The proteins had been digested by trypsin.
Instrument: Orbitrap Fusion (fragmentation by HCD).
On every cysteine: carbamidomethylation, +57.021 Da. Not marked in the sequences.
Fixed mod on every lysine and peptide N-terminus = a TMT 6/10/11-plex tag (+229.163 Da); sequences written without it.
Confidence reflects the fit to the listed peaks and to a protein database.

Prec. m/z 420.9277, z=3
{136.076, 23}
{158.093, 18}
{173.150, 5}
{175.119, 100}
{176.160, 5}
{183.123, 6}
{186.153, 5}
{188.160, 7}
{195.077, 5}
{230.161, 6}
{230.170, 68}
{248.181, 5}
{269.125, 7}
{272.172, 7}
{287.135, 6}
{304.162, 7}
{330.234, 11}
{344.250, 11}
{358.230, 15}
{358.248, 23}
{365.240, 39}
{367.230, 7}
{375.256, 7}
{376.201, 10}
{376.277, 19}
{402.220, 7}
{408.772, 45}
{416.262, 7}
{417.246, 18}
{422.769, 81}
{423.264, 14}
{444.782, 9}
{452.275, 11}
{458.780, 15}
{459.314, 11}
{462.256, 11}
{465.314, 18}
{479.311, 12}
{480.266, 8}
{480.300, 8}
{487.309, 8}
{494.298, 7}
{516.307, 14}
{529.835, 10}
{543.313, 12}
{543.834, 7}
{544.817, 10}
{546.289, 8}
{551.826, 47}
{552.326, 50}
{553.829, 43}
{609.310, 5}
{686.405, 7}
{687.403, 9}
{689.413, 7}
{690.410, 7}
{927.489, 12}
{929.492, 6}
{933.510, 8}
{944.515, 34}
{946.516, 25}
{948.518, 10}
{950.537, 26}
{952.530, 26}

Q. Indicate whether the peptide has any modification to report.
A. The answer is no.

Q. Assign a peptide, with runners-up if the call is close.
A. AGKELER - 0.98

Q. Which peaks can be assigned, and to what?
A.
y1: 175.119
y2: 304.162
y3: 417.246
y4: 546.289
y5^2: 452.275
b2: 358.230
b3^2: 358.248
b4^2: 422.769
b5^2: 479.311
b6^2: 543.834
y1-17: 158.093
y2-17: 287.135
a2: 330.234
whole tag: 230.170

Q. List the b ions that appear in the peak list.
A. b2, b3, b4, b5 and b6.

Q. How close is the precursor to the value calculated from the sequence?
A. theoretical_mz=420.9274; error=+0.7 ppm.